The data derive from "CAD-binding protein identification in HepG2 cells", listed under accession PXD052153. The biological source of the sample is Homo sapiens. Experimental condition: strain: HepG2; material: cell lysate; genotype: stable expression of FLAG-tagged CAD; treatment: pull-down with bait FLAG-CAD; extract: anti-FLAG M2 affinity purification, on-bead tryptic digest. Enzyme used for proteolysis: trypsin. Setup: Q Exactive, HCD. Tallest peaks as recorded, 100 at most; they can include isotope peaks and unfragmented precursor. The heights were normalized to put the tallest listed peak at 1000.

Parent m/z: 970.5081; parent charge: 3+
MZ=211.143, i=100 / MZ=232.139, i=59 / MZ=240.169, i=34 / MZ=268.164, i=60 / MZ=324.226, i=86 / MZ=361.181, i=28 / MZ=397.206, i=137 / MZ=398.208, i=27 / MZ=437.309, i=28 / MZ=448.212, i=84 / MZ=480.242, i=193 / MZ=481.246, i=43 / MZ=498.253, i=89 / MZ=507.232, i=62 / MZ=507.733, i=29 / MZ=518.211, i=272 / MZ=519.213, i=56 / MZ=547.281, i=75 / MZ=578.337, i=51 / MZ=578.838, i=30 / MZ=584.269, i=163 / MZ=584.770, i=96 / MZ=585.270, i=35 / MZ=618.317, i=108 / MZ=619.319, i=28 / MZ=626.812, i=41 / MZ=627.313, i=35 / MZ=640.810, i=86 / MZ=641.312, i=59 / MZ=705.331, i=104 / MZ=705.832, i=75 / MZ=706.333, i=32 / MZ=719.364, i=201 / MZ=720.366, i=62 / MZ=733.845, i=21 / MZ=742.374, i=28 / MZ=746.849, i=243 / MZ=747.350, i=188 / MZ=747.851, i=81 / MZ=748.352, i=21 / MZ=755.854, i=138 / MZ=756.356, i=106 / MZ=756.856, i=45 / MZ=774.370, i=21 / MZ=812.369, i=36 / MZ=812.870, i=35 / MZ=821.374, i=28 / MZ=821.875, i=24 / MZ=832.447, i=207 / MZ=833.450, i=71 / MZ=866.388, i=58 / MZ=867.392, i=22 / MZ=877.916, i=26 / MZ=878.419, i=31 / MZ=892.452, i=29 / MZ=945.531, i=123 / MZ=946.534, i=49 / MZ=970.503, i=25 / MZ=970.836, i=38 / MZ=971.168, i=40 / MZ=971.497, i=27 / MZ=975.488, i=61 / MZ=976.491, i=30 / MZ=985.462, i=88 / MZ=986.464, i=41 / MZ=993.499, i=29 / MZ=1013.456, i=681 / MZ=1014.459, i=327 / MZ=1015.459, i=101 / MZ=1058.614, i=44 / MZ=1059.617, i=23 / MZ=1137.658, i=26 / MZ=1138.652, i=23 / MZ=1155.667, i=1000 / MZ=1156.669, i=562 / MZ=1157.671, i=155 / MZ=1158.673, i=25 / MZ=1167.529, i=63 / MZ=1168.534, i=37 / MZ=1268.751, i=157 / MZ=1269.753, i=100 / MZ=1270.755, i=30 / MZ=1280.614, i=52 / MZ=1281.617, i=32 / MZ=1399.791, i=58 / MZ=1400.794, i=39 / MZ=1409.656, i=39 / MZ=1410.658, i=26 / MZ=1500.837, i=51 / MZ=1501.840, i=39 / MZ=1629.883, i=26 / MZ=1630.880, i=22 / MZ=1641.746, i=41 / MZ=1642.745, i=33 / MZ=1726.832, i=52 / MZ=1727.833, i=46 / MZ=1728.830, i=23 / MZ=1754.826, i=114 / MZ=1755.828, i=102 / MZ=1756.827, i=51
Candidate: [Carbamidomethyl]-C[Carbamidomethyl]GSRPPPGFPGLETMLPLLLTAVSEGR (fair, 65%)
Identified fragments:
  232.139 y2 +GR
  361.181 y3 +E
  448.212 y4 +S
  547.281 y5 +V
  618.317 y6 +A
  719.364 y7 +T
  832.447 y8 +L
  945.531 y9 +L
  1058.614 y10 +L
  1155.667 y11 +P
  578.337 y11²⁺
  1268.751 y12 +L
  1399.791 y13 +M
  1500.837 y14 +T
  1629.883 y15 +E
  518.211 b4
  866.388 b8
  1013.456 b9 +F
  507.232 b9²⁺
  1167.529 b11 +PG
  584.269 b11²⁺
  1280.614 b12 +L
  640.810 b12²⁺
  1409.656 b13 +E
  705.331 b13²⁺
  755.854 b14²⁺ +T
  1641.746 b15 +M
  821.374 b15²⁺
  1754.826 b16 +L
  877.916 b16²⁺
  1137.658 y11-H2O
  746.849 b14-H2O²⁺
  812.369 b15-H2O²⁺
  985.462 a9
  1726.832 a16
  970.503 prec³⁺
  211.143 int(LP)
  268.164 int(PGL)
  324.226 int(LPL)
  397.206 int(PGLE)
  437.309 int(LPLL)
  498.253 int(PGLET)
  398.208 int(PGLE) M+1
  507.733 b9²⁺ M+1
  519.213 b4 M+1
  578.838 y11²⁺ M+1
  584.770 b11²⁺ M+1
  585.270 b11²⁺ M+2
  619.319 y6 M+1
  641.312 b12²⁺ M+1
  705.832 b13²⁺ M+1
  706.333 b13²⁺ M+2
  720.366 y7 M+1
  747.350 b14-H2O²⁺ M+1
  747.851 b14-H2O²⁺ M+2
  748.352 b14-H2O²⁺ M+3
  756.356 b14²⁺ M+1
  756.856 b14²⁺ M+2
  812.870 b15-H2O²⁺ M+1
  821.875 b15²⁺ M+1
  833.450 y8 M+1
  867.392 b8 M+1
  878.419 b16²⁺ M+1
  946.534 y9 M+1
  970.836 prec³⁺ M+1
  971.168 prec³⁺ M+2
  971.497 prec³⁺ M+3
  986.464 a9 M+1
  1014.459 b9 M+1
  1015.459 b9 M+2
  1059.617 y10 M+1
  1138.652 y11-H2O M+1
  1156.669 y11 M+1
  1157.671 y11 M+2
  1158.673 y11 M+3
  1168.534 b11 M+1
  1269.753 y12 M+1
  1270.755 y12 M+2
  1281.617 b12 M+1
  1400.794 y13 M+1
  1410.658 b13 M+1
  1501.840 y14 M+1
  1630.880 y15 M+1
  1642.745 b15 M+1
  1727.833 a16 M+1
  1728.830 a16 M+2
  1755.828 b16 M+1
  1756.827 b16 M+2